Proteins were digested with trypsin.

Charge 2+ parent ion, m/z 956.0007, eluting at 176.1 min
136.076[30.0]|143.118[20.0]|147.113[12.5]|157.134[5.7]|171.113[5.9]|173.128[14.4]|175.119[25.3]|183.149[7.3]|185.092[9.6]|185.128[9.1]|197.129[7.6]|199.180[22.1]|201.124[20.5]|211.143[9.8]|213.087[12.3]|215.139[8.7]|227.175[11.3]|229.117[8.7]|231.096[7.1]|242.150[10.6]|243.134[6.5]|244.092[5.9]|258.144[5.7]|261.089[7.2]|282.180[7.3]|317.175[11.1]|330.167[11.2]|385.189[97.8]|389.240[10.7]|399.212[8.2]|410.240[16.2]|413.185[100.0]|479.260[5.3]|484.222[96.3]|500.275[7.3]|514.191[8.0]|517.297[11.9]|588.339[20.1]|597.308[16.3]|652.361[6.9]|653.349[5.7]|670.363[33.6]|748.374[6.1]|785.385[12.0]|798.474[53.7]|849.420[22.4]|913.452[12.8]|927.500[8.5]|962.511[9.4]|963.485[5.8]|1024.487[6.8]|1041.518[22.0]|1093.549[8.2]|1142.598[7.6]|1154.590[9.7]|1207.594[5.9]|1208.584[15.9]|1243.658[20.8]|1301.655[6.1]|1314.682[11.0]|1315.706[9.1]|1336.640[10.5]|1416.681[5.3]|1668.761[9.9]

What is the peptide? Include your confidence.
[Gln->pyro-Glu]-QMGIALATTNEPLAQLEK
Match probability: 0.99

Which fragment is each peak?
147.11 [y1], 242.15 [internal GIA], 258.14 [y2-H2O], 282.18 [internal PLA], 385.19 [a4], 389.24 [y3], 410.24 [internal PLAQ], 413.19 [b4], 484.22 [b5], 500.28 [y4-NH3], 517.30 [y4], 588.34 [y5], 597.31 [b6], 652.36 [internal PLAQLE], 798.47 [y7], 927.50 [y8], 1142.60 [y10], 1243.66 [y11], 1314.68 [y12]